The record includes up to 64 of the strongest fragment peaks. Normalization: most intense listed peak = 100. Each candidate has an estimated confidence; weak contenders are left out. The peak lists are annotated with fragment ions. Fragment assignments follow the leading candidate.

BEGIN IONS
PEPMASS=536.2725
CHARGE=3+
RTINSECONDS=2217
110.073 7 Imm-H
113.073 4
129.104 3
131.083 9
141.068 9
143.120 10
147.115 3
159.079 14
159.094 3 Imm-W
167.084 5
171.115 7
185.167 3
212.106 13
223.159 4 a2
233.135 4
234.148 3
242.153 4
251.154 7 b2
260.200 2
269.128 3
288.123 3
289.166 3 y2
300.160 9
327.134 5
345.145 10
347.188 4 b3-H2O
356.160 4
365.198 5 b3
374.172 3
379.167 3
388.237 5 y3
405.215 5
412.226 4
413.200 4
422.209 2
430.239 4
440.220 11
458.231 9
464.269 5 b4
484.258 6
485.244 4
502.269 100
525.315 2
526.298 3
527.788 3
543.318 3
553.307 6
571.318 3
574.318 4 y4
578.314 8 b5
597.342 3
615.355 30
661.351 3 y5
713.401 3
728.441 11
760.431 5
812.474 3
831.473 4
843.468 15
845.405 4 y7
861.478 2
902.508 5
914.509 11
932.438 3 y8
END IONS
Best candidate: HLNVNPSN[-17.0265]SSWVNR (prob. 70%)
Measured neutral mass: 1605.796 Da

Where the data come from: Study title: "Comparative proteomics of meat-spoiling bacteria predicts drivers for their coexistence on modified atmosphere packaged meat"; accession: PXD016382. Conditions of this sample: material: bacterial cells; medium: meat simulation medium; time: exponential growth phase. Proteins were proteolysed with trypsin. The instrument in this experiment was Q Exactive HF-X; ions were fragmented by HCD.